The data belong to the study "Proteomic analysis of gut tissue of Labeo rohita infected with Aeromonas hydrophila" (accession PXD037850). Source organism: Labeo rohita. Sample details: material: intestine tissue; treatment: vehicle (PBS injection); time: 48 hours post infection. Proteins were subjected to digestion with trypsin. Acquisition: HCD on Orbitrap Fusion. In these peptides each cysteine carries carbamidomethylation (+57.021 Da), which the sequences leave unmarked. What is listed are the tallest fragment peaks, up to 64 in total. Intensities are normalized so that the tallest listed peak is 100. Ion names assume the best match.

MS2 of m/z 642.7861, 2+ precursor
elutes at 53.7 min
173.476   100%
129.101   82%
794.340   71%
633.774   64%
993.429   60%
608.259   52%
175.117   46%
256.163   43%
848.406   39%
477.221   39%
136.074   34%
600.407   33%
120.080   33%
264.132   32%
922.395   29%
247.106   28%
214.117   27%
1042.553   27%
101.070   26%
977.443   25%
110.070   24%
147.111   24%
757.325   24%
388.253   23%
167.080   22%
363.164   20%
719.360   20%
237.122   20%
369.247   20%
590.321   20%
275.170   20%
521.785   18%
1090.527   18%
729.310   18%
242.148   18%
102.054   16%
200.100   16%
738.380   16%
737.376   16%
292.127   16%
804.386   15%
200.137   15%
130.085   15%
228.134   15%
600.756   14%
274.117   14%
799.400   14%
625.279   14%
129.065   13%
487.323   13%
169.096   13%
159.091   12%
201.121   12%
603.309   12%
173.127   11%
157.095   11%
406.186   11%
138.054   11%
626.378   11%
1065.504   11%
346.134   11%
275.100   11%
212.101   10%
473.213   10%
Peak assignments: 175.12 y1, 406.19 y3, 477.22 y4, 608.26 y5, 794.34 y6, 922.40 y7, 993.43 y8, 292.13 b2, 363.16 b3, 274.12 b2-H2O, 275.10 b2-NH3, 346.13 b3-NH3, 473.21 b4-H2O, 101.07 a1, 264.13 a2, 633.77 precursor-H2O^2, 136.07 immonium Y, 159.09 immonium W
Match: QYAQWMAACR, probability 0.99
PTMs: only the fixed ones
Molecular formula: C55H81N17O15S2
Precursor mass error: +2.9 ppm
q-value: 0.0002
Organism: Labeo rohita
Neutral mass: 1283.558 Da
Probable co-eluting peptide: QMEDDRNSLQEQLEEESEAKR (4+, m/z 641.79): 590.32 y5, 719.36 y6, 848.41 y7, 977.44 y8, 1090.53 y9